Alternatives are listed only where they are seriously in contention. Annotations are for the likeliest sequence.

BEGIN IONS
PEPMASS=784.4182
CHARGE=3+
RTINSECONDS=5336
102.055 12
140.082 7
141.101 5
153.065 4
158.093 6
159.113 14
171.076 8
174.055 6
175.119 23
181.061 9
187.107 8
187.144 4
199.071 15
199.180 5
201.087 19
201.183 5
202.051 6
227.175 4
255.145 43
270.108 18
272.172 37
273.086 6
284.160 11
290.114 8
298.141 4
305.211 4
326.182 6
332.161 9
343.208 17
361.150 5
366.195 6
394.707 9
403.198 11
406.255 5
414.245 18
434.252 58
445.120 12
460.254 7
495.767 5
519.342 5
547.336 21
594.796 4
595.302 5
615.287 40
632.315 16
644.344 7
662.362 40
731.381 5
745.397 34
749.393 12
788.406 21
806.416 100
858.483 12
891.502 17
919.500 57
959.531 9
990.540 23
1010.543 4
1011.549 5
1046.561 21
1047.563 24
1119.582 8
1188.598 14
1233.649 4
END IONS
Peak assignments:
175.12  y1 +R
272.17  y2 +P
343.21  y3 +A
414.25  y4 +A
632.32  y5 +W(+31.99)
745.40  y6 +I
858.48  y7 +L
959.53  y8 +T
1046.56  y9 +S
434.25  b1 +(+304.21)-E
547.34  b2 +L
662.36  b3 +D
749.39  b4 +S
806.42  b5 +G
919.50  b6 +L
990.54  b7 +A
1119.58  b8 +E
158.09  y1-NH3
255.15  y2-NH3
326.18  y3-NH3
615.29  y5-NH3
731.38  b4-H2O
788.41  b5-H2O
1188.60  b9-H2O
406.26  a1
519.34  a2
891.50  a6
159.11  int(SV-CO)
187.11  int(SV)
199.18  int(LI-CO)
201.09  int(AE)
227.18  int(LI)
290.11  int(W(+31.99)A)
332.16  int(IW(+31.99))
361.15  int(W(+31.99)AA)
403.20  int(IW(+31.99)A)
102.06  imm(E)
305.21  cleaved tag
1047.56  y9 M+1
Assignment: (+304.21)-ELDSGLAESVSTLIW(+31.99)AAPR (0.90)
Elemental formula: C96[13C]7H167N26[15N]O35 | Precursor error: +0.2 ppm | Share of listed intensity explained: 82% | Cleavages seen: 17 of 18 | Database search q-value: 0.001 | Precursor neutral mass: 2350.233 Da

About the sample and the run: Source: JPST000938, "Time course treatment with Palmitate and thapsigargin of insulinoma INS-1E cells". Sample from Rattus rattus. Sample conditions: material: INS-1E insulinoma cells; strain: INS-1E. Proteolysis: trypsin. Run on LTQ Orbitrap Velos, fragmented with HCD.